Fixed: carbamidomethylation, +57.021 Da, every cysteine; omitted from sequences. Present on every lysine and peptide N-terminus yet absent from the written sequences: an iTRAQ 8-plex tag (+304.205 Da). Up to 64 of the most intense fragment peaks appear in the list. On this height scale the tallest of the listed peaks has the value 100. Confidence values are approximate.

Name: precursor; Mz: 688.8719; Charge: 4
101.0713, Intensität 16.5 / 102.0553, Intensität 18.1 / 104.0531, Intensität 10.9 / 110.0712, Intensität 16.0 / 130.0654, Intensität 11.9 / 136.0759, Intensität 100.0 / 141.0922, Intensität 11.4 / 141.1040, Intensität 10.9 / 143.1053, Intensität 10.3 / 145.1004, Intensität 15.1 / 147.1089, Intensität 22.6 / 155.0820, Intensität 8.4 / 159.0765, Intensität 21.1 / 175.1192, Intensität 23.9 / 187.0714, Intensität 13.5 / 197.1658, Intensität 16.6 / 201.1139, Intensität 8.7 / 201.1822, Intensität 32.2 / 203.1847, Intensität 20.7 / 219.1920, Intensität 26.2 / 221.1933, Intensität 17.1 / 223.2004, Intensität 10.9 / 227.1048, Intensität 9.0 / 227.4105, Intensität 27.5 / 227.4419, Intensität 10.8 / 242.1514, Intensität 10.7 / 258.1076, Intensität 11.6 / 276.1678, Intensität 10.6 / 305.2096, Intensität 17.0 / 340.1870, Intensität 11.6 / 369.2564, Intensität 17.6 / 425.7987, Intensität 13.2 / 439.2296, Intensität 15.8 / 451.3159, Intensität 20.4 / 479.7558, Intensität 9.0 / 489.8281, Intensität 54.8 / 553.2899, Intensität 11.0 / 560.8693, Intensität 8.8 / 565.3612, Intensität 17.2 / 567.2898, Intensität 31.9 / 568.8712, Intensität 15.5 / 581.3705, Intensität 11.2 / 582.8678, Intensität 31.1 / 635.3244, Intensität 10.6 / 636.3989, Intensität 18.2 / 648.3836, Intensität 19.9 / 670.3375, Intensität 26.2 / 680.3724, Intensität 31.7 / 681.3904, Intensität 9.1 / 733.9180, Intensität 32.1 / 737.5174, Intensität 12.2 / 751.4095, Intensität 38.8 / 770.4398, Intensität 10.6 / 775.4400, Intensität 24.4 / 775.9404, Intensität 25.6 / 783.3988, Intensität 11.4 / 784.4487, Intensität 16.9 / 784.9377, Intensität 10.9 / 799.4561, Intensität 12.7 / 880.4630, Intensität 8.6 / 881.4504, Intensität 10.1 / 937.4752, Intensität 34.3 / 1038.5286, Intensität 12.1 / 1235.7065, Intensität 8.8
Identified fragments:
y1: 175.12
y2: 276.17
y3: 439.23
y4: 567.29
y5: 680.37
y6: 751.41
y7: 880.46
y8: 937.48
y9: 1038.53
b1: 737.52
b1++: 369.26
b2++: 425.80
b3++: 489.83
b4++: 582.87
b5++: 648.38
b8++: 733.92
b9++: 784.45
b9-H2O++: 775.44
b9-NH3++: 775.94
int. GT: 159.08
int. GE: 187.07
int. LQ: 242.15
int. GEA: 258.11
Q immonium: 101.07
E immonium: 102.06
M immonium: 104.05
Y immonium: 136.08
Best hit: KLQWMGGGTFTGEALQYTR (confidence 99%)
Formula: C110[13C]14H194N32[15N]2O34S
Backbone bonds with an ion: 16 of 18
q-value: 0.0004
Residues whose order the peaks leave open: none

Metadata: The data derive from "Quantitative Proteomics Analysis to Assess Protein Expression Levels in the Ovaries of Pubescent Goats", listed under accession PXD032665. The origin of the sample is Capra hircus. Experimental condition: strain: Anhui white goat; material: ovary; itraq mix: prepubertal and pubertal ovaries. The proteins underwent trypsin digestion. Instrument = Q Exactive HF.